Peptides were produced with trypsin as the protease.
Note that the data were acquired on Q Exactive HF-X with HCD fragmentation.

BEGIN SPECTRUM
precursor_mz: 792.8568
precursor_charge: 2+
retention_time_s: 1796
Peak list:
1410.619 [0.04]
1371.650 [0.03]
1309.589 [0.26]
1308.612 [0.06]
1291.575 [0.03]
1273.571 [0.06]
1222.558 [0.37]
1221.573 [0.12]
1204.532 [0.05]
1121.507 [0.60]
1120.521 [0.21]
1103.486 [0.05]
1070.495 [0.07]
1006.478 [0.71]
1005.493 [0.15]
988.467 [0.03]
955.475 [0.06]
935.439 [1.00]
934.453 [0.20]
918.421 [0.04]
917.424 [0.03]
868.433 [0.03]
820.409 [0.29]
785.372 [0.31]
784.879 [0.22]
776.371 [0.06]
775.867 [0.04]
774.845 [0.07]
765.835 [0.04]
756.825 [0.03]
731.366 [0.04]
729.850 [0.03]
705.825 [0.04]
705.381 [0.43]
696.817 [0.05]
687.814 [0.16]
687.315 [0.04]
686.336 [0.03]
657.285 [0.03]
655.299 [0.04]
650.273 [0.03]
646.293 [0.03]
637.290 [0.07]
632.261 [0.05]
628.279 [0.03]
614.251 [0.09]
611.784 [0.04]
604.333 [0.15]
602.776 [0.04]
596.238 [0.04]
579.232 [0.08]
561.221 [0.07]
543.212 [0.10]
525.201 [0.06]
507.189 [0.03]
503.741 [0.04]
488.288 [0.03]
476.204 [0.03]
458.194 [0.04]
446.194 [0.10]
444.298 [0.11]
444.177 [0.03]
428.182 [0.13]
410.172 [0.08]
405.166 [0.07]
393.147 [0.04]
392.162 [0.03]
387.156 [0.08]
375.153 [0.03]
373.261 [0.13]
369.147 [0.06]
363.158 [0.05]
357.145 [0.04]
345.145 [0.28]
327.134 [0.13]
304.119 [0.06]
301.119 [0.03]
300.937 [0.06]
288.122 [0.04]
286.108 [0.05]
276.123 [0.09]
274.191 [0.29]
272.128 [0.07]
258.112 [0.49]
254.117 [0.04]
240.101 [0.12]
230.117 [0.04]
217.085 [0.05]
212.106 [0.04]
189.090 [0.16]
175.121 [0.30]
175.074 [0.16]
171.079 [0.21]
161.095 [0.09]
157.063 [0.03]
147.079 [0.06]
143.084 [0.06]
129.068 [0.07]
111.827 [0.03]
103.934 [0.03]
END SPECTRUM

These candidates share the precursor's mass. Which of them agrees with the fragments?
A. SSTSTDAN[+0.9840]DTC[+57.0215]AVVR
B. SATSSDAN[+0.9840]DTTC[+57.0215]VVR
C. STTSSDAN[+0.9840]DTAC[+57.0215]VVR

Select A (SSTSTDAN[+0.9840]DTC[+57.0215]AVVR).

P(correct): 0.99
Fragment ions: {"y8": 935.439, "y9": 1006.478, "y10": 1121.507, "b3-H2O": 258.112, "y6": 705.381, "y11": 1222.558, "y1": 175.121, "y7": 820.409, "y2": 274.191, "b4-H2O": 345.145, "y12": 1309.589, "internal ST-H2O": 171.079, "internal ST": 189.090, "b2": 175.074, "y5": 604.333, "y3": 373.261, "y4": 444.298, "b5-H2O": 446.194, "b3": 276.123, "internal ST-CO": 161.095, "b6": 579.232, "b6-H2O": 561.221, "internal TSTD": 405.166, "a2": 147.079, "internal STD": 304.119, "y13-H2O 2+": 696.817, "internal TD": 217.085, "internal STD-H2O": 286.108, "b7-H2O": 632.261, "b4": 363.158, "y11-H2O": 1204.532, "y10-H2O": 1103.486, "y11-H2O 2+": 602.776, "y11 2+": 611.784, "internal TDA": 288.122, "y8-NH3": 918.421, "y9 2+": 503.741, "y13 2+": 705.825, "y12 2+": 655.299, "b7": 650.273, "y12-H2O 2+": 646.293, "y8-H2O": 917.424, "b2-H2O": 157.063, "y12-H2O": 1291.575, "y9-H2O": 988.467}